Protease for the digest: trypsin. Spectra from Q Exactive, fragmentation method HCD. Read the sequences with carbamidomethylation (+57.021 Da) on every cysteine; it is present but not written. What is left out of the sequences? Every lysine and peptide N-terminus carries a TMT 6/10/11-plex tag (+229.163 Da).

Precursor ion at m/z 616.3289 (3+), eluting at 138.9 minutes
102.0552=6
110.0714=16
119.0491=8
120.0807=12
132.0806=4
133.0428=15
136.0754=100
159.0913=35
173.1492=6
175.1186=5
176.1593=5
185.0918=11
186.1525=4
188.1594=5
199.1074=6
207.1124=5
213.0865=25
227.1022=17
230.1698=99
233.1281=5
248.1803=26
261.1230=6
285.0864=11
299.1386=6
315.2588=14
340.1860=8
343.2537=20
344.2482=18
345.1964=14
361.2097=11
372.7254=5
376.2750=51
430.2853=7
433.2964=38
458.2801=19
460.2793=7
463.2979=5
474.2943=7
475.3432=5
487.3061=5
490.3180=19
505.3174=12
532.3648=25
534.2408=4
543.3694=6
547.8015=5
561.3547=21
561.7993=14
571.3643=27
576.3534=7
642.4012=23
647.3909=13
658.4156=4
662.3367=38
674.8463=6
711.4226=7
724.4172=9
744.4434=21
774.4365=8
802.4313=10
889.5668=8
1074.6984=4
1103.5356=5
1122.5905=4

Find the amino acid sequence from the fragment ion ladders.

Converting the precursor at m/z 616.3289 (3+) to neutral mass gives 1845.965 Da.

The y-ion series, read from the C-terminus, with a start of 19.018 (water plus a proton):
y1 376.2750: +357.2572 = K(+229.16)
y2 433.2964: +57.0214 = G
y3 532.3648: +99.0684 = V
y4 647.3909: +115.0261 = D
y5 744.4434: +97.0525 = P
MH+ exceeds the last y ion by 1102.53, corresponding to unidentified residues

b series read N-terminus first; origin at a proton (1.007):
b1 345.1964: +344.1891 = D with the terminal +229.16
b2 458.2801: +113.0837 = L/I
b3 571.3643: +113.0842 = L/I
b4 642.4012: +71.0369 = A
b5 802.4313: +160.0301 = C(+57.02)
b7 1103.5356: +301.1043 = a gap that could be D + W

So far the sequence reads DLLAC[301.1043 Da]PDVGK, with masses in place of the unread parts. Each L may be isoleucine.

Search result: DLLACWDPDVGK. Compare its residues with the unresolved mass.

WD weighs 301.106, for the gap of 301.1043.
Total: 1845.970 Da calculated, 1845.965 Da from the precursor.

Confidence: 0.99
Interpreted peaks:
| m/z | ion |
|---|---|
| 376.28 | y1 |
| 433.30 | y2 |
| 532.36 | y3 |
| 647.39 | y4 |
| 744.44 | y5 |
| 372.73 | y5^2 |
| 345.20 | b1 |
| 458.28 | b2 |
| 571.36 | b3 |
| 642.40 | b4 |
| 802.43 | b5 |
| 1103.54 | b7 |
| 430.29 | a2 |
| 543.37 | a3 |
| 774.44 | a5 |
| 133.04 | imm. C(cam) |
| 159.09 | imm. W |
| 230.17 | intact tag |